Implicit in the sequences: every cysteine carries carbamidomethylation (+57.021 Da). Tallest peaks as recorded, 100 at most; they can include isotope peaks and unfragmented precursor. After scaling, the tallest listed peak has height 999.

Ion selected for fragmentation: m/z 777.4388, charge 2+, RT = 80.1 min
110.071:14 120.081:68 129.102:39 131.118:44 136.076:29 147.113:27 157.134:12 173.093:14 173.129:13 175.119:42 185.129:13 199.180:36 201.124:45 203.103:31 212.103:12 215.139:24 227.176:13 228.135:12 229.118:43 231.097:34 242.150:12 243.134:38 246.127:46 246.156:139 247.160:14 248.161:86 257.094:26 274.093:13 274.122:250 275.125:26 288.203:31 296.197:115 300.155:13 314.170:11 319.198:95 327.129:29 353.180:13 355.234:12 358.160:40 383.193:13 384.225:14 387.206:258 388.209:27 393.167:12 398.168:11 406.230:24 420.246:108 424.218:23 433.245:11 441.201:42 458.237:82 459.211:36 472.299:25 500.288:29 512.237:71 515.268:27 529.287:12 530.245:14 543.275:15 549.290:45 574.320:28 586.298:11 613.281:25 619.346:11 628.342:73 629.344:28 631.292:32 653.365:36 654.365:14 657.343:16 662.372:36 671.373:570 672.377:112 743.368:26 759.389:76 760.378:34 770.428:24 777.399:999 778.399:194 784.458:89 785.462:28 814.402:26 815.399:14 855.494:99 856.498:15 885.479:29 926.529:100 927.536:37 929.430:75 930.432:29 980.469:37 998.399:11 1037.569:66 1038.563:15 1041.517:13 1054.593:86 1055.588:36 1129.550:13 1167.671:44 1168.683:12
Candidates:
1) LCLIQAALPPASATK (0.99)
Monoisotopic mass: 1552.8647 Da
Mass error: -1.1 ppm
Share of listed intensity explained: 44%
Source protein: Ribonuclease D (rnd, A1B391)
Observed mass: 1552.863 Da
Peak annotations: 147.113 (y1 +K) | 248.161 (y2 +T) | 319.198 (y3 +A) | 406.230 (y4 +S) | 574.320 (y6 +PA) | 671.373 (y7 +P) | 784.458 (y8 +L) | 855.494 (y9 +A) | 926.529 (y10 +A) | 1054.593 (y11 +Q) | 1167.671 (y12 +I) | 274.122 (b2 +LC) | 387.206 (b3 +L) | 500.288 (b4 +I) | 770.428 (b7 +QAA) | 129.102 (y1-18) | 653.365 (y7-18) | 1037.569 (y11-17) | 246.127 (a2) | 472.299 (a4) | 157.134 (internal-AL-28) | 173.093 (internal-AT) | 185.129 (internal-AL) | 199.180 (internal-LI-28) | 227.176 (internal-LI) | 242.150 (internal-IQ) | 353.180 (internal-PPAS) | 355.234 (internal-LIQ) | 384.225 (internal-IQAA) | 424.218 (internal-PPASA) | 515.268 (internal-CLIQ) | 275.125 (b2 iso1) | 388.209 (b3 iso1) | 654.365 (y7-18 iso1) | 672.377 (y7 iso1) | 785.462 (y8 iso1) | 856.498 (y9 iso1) | 927.536 (y10 iso1) | 1055.588 (y11 iso1) | 1168.683 (y12 iso1)
Likely co-fragmented peptide: TEPNDANAMALATVDADGLPDAR [z=3] - 175.119 (y1) | 231.097 (b2) | 246.156 (y2) | 458.237 (y4) | 628.342 (y6) | 743.368 (y7) | 814.402 (y8) | 929.430 (y9) | 1129.550 (y11)

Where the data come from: Source organism: Paracoccus denitrificans PD1222. Sample conditions: strain: PD1222; material: cells; time: mid-exponential phase; extract: SDS lysate, tryptic peptides (SP3). The digest was prepared with trypsin. The peptides were measured on Q Exactive.